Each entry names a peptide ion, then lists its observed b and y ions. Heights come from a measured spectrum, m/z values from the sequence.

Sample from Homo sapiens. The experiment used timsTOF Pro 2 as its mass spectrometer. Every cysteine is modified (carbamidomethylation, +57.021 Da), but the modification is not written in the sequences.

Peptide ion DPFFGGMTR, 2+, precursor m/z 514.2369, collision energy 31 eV
mz 464.2286 | I 22.9 | annotation y(4),
mz 521.2501 | I 100.0 | annotation y(5),
mz 668.3185 | I 93.4 | annotation y(6),
mz 815.3869 | I 71.1 | annotation y(7),
mz 912.4396 | I 59.6 | annotation y(8)

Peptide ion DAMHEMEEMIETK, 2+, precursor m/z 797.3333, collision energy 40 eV
mz 248.1605 | I 37.3 | annotation y(2),
mz 377.2031 | I 97.4 | annotation y(3),
mz 455.1707 | I 100.0 | annotation b(4),
mz 490.2871 | I 28.3 | annotation y(4),
mz 584.2133 | I 55.8 | annotation b(5),
mz 621.3276 | I 40.3 | annotation y(5),
mz 715.2538 | I 39.1 | annotation b(6),
mz 750.3702 | I 40.8 | annotation y(6),
mz 844.2964 | I 69.5 | annotation b(7),
mz 879.4128 | I 78.1 | annotation y(7),
mz 973.3390 | I 9.0 | annotation b(8),
mz 1010.4533 | I 47.6 | annotation y(8),
mz 1104.3795 | I 45.9 | annotation b(9),
mz 1139.4958 | I 50.2 | annotation y(9),
mz 1217.4635 | I 29.6 | annotation b(10),
mz 1276.5548 | I 36.1 | annotation y(10),
mz 1346.5061 | I 7.7 | annotation b(11)

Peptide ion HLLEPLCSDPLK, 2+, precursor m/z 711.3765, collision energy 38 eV
mz 251.1503 | I 100.0 | annotation b(2),
mz 357.2496 | I 35.8 | annotation y(3),
mz 364.2343 | I 87.6 | annotation b(3),
mz 493.2769 | I 50.0 | annotation b(4),
mz 719.3392 | I 99.4 | annotation y(6),
mz 929.4761 | I 67.3 | annotation y(8),
mz 1058.5187 | I 52.5 | annotation y(9),
mz 1065.5034 | I 58.6 | annotation b(9),
mz 1171.6028 | I 22.2 | annotation y(10)

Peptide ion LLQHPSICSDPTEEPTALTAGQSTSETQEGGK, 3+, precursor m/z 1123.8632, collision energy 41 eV
mz 390.1983 | I 47.6 | annotation y(4),
mz 518.2569 | I 36.7 | annotation y(5),
mz 619.3046 | I 33.9 | annotation y(6),
mz 690.8155 | I 46.0 | annotation y(14)++,
mz 748.3472 | I 35.9 | annotation y(7),
mz 789.4617 | I 100.0 | annotation b(7),
mz 804.3721 | I 31.4 | annotation b(14)++,
mz 835.3792 | I 79.1 | annotation y(8),
mz 881.9263 | I 65.3 | annotation y(18)++,
mz 903.4224 | I 21.8 | annotation b(16)++,
mz 936.4269 | I 25.4 | annotation y(9),
mz 938.9409 | I 36.3 | annotation b(17)++,
mz 946.4476 | I 52.0 | annotation y(19)++,
mz 995.4830 | I 31.4 | annotation b(18)++,
mz 1023.4589 | I 26.2 | annotation y(10),
mz 1046.0068 | I 41.9 | annotation b(19)++,
mz 1081.5254 | I 25.4 | annotation b(20)++,
mz 1110.0192 | I 36.7 | annotation y(22)++,
mz 1110.0361 | I 58.9 | annotation b(21)++,
mz 1151.5175 | I 31.4 | annotation y(11),
mz 1167.5326 | I 43.6 | annotation y(23)++,
mz 1174.0653 | I 38.3 | annotation b(22)++,
mz 1208.5389 | I 23.0 | annotation y(12),
mz 1217.5814 | I 29.8 | annotation b(23)++,
mz 1268.1052 | I 55.2 | annotation b(24)++,
mz 1279.5760 | I 29.4 | annotation y(13),
mz 1380.6238 | I 26.2 | annotation y(14),
mz 1607.7369 | I 31.4 | annotation b(14)

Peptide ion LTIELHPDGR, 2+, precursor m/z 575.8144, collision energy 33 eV
mz 328.2231 | I 71.6 | annotation b(3),
mz 444.2201 | I 58.3 | annotation y(4),
mz 581.2791 | I 99.2 | annotation y(5),
mz 694.3631 | I 100.0 | annotation y(6),
mz 823.4057 | I 66.9 | annotation y(7),
mz 936.4897 | I 28.3 | annotation y(8),
mz 1037.5375 | I 73.2 | annotation y(9)

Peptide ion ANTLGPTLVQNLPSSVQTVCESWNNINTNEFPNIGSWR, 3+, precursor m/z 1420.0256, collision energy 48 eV
mz 361.1983 | I 67.7 | annotation y(2),
mz 448.2303 | I 49.2 | annotation y(3),
mz 505.2518 | I 76.2 | annotation y(4),
mz 618.3358 | I 73.8 | annotation y(5),
mz 829.4315 | I 69.2 | annotation y(7),
mz 867.4935 | I 66.2 | annotation b(9),
mz 976.4999 | I 38.5 | annotation y(8),
mz 995.5520 | I 60.8 | annotation b(10),
mz 1089.5035 | I 100.0 | annotation y(18)++,
mz 1219.5854 | I 80.0 | annotation y(10),
mz 1222.6790 | I 10.8 | annotation b(12),
mz 1269.5769 | I 89.2 | annotation y(21)++,
mz 1434.6760 | I 71.5 | annotation y(12)

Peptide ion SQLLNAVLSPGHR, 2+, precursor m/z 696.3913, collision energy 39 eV
mz 329.1819 | I 79.9 | annotation b(3),
mz 466.2521 | I 89.3 | annotation y(4),
mz 553.2841 | I 47.7 | annotation y(5),
mz 556.3090 | I 75.8 | annotation b(5),
mz 666.3682 | I 72.5 | annotation y(6),
mz 726.4145 | I 32.9 | annotation b(7),
mz 765.4366 | I 100.0 | annotation y(7),
mz 836.4737 | I 77.2 | annotation y(8),
mz 950.5167 | I 41.6 | annotation y(9),
mz 1063.6007 | I 84.6 | annotation y(10)